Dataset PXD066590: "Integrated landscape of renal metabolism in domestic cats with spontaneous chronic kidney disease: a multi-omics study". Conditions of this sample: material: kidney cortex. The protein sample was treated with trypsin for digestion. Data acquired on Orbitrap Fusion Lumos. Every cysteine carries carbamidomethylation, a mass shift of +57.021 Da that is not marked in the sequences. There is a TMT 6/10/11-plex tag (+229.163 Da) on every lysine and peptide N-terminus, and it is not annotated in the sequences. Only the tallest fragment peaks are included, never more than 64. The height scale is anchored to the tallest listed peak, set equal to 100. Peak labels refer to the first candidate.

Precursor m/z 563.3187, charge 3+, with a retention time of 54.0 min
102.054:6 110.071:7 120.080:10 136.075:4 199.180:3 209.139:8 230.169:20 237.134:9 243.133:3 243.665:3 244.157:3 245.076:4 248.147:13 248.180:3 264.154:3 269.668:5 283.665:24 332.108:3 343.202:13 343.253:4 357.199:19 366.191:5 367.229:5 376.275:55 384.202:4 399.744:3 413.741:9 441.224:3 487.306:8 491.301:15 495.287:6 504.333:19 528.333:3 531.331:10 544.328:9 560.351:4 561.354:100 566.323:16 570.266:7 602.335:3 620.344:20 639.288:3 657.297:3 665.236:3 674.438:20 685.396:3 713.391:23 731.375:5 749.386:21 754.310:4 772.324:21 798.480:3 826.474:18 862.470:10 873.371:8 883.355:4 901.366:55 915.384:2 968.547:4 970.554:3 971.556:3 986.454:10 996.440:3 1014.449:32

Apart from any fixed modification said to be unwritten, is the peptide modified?
Modifications to report: none.

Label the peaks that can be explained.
{"y1": 376.275, "b3++": 283.665, "b4": 713.391, "y4": 749.386, "y3": 620.344, "tag ion": 230.169, "b4++": 357.199, "b5": 826.474, "b3": 566.323, "y2": 491.301, "b2++": 248.147, "y5": 862.470, "imm F": 120.080, "b5++": 413.741, "imm H": 110.071, "b2": 495.287, "imm E": 102.054, "b1": 367.229, "y4-H2O++": 366.191, "y4-H2O": 731.375, "a4": 685.396, "a5": 798.480, "y3-H2O": 602.335}

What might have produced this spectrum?
1) HQAFLLEEDK: near certain, 99%

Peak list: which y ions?
y1, y2, y3, y4 and y5.

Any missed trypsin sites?
None present.

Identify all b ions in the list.
b1, b2, b3, b4 and b5.

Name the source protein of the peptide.
von Willebrand factor A domain containing 5A (VWA5A, A0ABI7Z450), residues 95 to 104.